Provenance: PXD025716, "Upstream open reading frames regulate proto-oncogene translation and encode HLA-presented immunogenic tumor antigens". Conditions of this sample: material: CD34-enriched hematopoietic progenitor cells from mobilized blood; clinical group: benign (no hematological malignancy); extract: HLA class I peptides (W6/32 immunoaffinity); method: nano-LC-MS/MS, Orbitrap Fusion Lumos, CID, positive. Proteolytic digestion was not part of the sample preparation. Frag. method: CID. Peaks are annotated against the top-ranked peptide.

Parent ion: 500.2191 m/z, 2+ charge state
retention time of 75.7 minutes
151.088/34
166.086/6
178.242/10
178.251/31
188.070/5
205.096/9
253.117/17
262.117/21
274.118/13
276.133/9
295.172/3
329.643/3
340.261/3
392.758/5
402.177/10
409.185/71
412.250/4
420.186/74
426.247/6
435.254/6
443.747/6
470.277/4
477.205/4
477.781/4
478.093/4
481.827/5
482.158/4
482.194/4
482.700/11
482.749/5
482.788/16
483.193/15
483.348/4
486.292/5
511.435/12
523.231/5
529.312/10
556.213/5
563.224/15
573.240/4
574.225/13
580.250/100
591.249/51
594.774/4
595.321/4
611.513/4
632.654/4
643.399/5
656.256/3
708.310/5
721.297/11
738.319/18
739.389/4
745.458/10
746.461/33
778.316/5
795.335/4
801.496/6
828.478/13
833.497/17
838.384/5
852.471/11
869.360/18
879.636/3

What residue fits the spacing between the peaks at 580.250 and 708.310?
Gap of 128.060 observed, consistent with residue mass 128.059 for glutamine (Q).

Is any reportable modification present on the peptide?
No modifications to list.

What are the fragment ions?
580.250 -> y5, 420.186 -> b4, 409.185 -> y3, 591.249 -> b6, 262.117 -> y2, 738.319 -> b7, 563.224 -> y5-NH3, 574.225 -> b6-NH3, 274.118 -> b3-H2O, 721.297 -> b7-NH3, 402.177 -> b4-H2O, 276.133 -> int FQ, 205.096 -> y1, 778.316 -> b8-NH3, 708.310 -> y6, 523.231 -> y4, 477.205 -> b5, 795.335 -> b8, 573.240 -> b6-H2O

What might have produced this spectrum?
GSFQGNFGW, probability 99%

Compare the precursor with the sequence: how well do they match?
The deviation from the calculated m/z of 500.2196 is -1.0 ppm.